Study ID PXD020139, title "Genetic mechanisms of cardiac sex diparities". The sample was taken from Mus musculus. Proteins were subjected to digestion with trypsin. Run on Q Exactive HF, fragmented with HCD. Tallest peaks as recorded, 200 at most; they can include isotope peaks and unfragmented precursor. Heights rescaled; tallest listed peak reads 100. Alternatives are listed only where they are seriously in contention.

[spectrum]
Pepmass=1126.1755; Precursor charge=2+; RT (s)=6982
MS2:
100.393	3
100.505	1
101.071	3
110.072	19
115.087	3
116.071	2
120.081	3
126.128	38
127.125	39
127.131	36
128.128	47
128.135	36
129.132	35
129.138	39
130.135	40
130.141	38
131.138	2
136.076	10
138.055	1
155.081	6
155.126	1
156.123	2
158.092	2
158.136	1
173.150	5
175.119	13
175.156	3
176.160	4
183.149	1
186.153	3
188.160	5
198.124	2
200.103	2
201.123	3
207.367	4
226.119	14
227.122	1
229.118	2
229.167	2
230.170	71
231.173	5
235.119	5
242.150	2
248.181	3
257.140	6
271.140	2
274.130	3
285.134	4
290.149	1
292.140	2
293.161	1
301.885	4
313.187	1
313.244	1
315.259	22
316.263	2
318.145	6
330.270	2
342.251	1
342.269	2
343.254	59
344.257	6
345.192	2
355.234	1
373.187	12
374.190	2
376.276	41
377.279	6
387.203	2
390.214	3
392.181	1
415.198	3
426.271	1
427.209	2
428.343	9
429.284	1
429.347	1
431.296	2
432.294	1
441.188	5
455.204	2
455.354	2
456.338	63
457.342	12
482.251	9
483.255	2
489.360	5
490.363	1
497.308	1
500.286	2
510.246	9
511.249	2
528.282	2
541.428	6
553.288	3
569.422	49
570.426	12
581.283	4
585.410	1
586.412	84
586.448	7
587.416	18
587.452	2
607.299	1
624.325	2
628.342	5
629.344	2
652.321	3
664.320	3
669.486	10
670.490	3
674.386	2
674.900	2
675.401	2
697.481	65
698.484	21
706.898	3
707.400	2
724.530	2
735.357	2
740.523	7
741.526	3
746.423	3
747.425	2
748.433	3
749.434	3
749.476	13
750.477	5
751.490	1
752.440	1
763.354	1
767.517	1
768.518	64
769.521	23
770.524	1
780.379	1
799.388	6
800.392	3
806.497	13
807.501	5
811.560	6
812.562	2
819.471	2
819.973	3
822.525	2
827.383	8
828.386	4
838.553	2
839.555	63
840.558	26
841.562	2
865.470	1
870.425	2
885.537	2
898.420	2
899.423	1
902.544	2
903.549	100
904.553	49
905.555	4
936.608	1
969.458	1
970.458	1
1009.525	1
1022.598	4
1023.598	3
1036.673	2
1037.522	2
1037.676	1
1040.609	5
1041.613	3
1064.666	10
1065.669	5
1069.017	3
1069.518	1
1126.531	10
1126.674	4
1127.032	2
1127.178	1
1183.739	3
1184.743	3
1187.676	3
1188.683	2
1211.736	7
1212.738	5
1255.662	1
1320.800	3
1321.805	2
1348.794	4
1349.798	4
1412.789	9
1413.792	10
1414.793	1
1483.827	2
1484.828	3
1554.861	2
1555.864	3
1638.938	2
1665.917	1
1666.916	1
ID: (+229.16)-LLLQAAPQFHPGYPLK(+229.16)
Match probability: 99%
Mods: a TMT 6/10/11-plex tag on the N-terminus and a TMT 6/10/11-plex tag on K16
Precursor mass error: +3.1 ppm
Share of listed intensity explained: 87%
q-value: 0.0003
From protein: Titin (Ttn, A2ASS6)
Location: 32409-32424
Organism: Mus musculus
Peak identities: 101.071 is imm Q; 110.072 is imm H; 120.081 is imm F; 126.128 is reporter; 127.125 is reporter; 127.131 is reporter; 128.128 is reporter; 128.135 is reporter; 129.132 is reporter; 129.138 is reporter; 130.135 is reporter; 130.141 is reporter; 131.138 is reporter; 136.076 is imm Y; 155.081 is int PG; 198.124 is int PQ-28; 200.103 is int QA; 226.119 is int PQ; 227.122 is int PQ iso1; 230.170 is intact tag; 231.173 is intact tag iso1; 235.119 is int HP; 242.150 is int LQ; 257.140 is int FH-28; 271.140 is int QAA; 285.134 is int FH; 292.140 is int HPG; 313.187 is int LQA; 315.259 is a1; 316.263 is a1 iso1; 318.145 is int PGY; 343.254 is b1; 344.257 is b1 iso1; 355.234 is int LLQ; 373.187 is int PQF; 374.190 is int PQF iso1; 376.276 is y1; 377.279 is y1 iso1; 415.198 is int PGYP; 426.271 is int LLQA; 428.343 is a2; 429.347 is a2 iso1; 455.204 is int HPGY; 456.338 is b2; 457.342 is b2 iso1; 489.360 is y2; 490.363 is y2 iso1; 510.246 is int PQFH; 511.249 is int PQFH iso1; 528.282 is int PGYPL; 541.428 is a3; 569.422 is b3; 570.426 is b3 iso1; 586.412 is y3; 587.416 is y3 iso1; 607.299 is int PQFHP; 664.320 is int PQFHPG; 669.486 is a4; 670.490 is a4 iso1; 674.900 is b10^2+; 675.401 is b10^2+ iso1; 697.481 is b4; 698.484 is b4 iso1; 706.898 is y10^2+; 707.400 is y10^2+ iso1; 740.523 is a5; 741.526 is a5 iso1; 749.476 is y4; 750.477 is y4 iso1; 751.490 is b5-17; 768.518 is b5; 769.521 is b5 iso1; 770.524 is b5 iso2; 806.497 is y5; 807.501 is y5 iso1; 811.560 is a6; 812.562 is a6 iso1; 822.525 is b6-17; 839.555 is b6; 840.558 is b6 iso1; 841.562 is b6 iso2; 903.549 is y6; 904.553 is y6 iso1; 905.555 is y6 iso2; 936.608 is b7; 1036.673 is a8; 1037.676 is a8 iso1; 1040.609 is y7; 1041.613 is y7 iso1; 1064.666 is b8; 1065.669 is b8 iso1; 1183.739 is a9; 1184.743 is a9 iso1; 1187.676 is y8; 1188.683 is y8 iso1; 1211.736 is b9; 1212.738 is b9 iso1; 1320.800 is a10; 1321.805 is a10 iso1; 1348.794 is b10; 1349.798 is b10 iso1; 1412.789 is y10; 1413.792 is y10 iso1; 1414.793 is y10 iso2; 1483.827 is y11; 1484.828 is y11 iso1; 1554.861 is y12; 1555.864 is y12 iso1; 1665.917 is b13; 1666.916 is b13 iso1